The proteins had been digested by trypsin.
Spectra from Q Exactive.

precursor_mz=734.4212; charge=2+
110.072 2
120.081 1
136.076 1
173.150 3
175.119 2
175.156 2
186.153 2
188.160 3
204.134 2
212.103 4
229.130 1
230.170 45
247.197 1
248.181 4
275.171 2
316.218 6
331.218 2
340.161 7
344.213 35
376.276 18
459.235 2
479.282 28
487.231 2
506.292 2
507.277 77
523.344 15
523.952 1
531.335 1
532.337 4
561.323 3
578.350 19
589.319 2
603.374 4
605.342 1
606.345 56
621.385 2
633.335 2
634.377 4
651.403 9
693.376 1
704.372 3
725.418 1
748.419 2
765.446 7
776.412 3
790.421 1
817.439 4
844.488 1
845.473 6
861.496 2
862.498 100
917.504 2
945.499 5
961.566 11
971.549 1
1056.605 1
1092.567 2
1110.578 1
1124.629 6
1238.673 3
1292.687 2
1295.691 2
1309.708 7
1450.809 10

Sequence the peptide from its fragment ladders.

For the precursor at m/z 734.4212 in charge state 2+, the neutral mass is 1466.828 Da.

From the C-terminus, the y series, with water plus one proton (19.018) as its origin:
y1 376.276: +357.258 = K(+229.16)
y2 523.344: +147.068 = F
y3 651.403: +128.059 = Q
y4 765.446: +114.043 = N
y5 862.498: +97.052 = P
y6 961.566: +99.068 = V
y7 1124.629: +163.063 = Y
Remainder from the last y ion to MH+: 343.21 = N with the terminal +229.16

b ions: N-terminus first, starting mass one proton (1.007):
b1 344.213: +343.206 = N with the terminal +229.16
b2 507.277: +163.064 = Y
b3 606.345: +99.068 = V
b5 817.439: +211.094 = a gap that could be N + P
b6 945.499: +128.060 = Q
b7 1092.567: +147.068 = F
How far from the last b ion to MH+ minus water? 357.26 = K(+229.16)

The peptide matched here is [TMT6plex]-NYVPNQFK[TMT6plex]; its mass is calculated as 1466.829 Da.

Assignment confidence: very high
Interpreted peaks: y1 = 376.276; y2 = 523.344; y3 = 651.403; y4 = 765.446; y5 = 862.498; y6 = 961.566; y7 = 1124.629; b1 = 344.213; b2 = 507.277; b3 = 606.345; b5 = 817.439; b6 = 945.499; b7 = 1092.567; y3-NH3 = 634.377; y4-NH3 = 748.419; y5-NH3 = 845.473; b3-NH3 = 589.319; a1 = 316.218; a2 = 479.282; a3 = 578.350; a6 = 917.504; precursor-H2O++ = 725.418; int. PN = 212.103; int. PNQ = 340.161; int. PNQF = 487.231; imm. F = 120.081; imm. Y = 136.076; cleaved tag = 230.170